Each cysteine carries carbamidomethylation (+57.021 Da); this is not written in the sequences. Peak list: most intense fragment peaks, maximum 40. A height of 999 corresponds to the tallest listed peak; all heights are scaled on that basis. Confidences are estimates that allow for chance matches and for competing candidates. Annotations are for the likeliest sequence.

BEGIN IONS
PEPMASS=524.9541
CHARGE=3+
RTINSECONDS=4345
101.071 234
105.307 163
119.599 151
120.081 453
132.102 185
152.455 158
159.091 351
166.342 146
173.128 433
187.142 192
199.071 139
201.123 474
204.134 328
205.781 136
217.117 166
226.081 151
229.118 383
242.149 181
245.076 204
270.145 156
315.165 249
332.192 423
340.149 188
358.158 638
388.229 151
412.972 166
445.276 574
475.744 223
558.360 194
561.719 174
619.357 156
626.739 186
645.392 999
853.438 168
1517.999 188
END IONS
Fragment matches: 204.134 -> y2 | 332.192 -> y3 | 445.276 -> y4 | 558.360 -> y5 | 645.392 -> y6 | 229.118 -> b2 | 358.158 -> b3 | 315.165 -> y3-NH3 | 340.149 -> b3-H2O | 201.123 -> a2 | 242.149 -> internal-LQ | 245.076 -> internal-DE | 101.071 -> imm Q
Hits:
1. IDELQDTLSLLQGK - near certain
Calculated mass: 1571.8407 Da
Precursor mass error: -0.1 ppm
Intensity explained: 54%
Protein: Major antigen-like (LOC116302482, A0A6P8ILJ0)
Neutral mass: 1571.840 Da

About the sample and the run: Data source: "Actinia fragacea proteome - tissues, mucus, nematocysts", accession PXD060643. Organism: Actinia fragacea. Experimental condition: extract: SDT buffer protein extract, trypsin digest. The enzyme used for digestion was trypsin. The instrument used was Q Exactive HF.